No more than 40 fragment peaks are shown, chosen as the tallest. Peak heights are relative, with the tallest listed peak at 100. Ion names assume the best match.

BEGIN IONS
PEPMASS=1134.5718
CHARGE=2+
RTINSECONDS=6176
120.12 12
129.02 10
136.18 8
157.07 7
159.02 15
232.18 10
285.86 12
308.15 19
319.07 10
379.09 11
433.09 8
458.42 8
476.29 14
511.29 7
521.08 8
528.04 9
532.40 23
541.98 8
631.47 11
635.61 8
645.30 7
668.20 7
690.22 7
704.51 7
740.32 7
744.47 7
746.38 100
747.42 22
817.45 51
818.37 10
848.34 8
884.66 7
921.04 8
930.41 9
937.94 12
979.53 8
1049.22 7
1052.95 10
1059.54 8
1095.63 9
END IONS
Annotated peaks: 136.18 is Imm-Y, 157.07 is y1-H2O, 232.18 is y2, 308.15 is b3, 319.07 is y3, 476.29 is b5-H2O, 746.38 is y7, 747.42 is y7 iso1, 817.45 is y8, 818.37 is y8 iso1, 930.41 is y9, 1059.54 is y10
Peptide candidates: {"SYGVSSVSDLLTELAPQTTSGR": 0.90}
Explained intensity: 51%
Bond coverage: 7 of 21
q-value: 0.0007
Observed mass: 2267.129 Da

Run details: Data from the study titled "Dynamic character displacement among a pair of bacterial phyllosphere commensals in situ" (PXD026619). The study's record names Rhizobium sp. Leaf68 and Sphingomonas sp. Leaf257. Cleaved with trypsin. The instrument in this experiment was Orbitrap Fusion; ions were fragmented by HCD. Fragment m/z values are accurate only to about 0.5.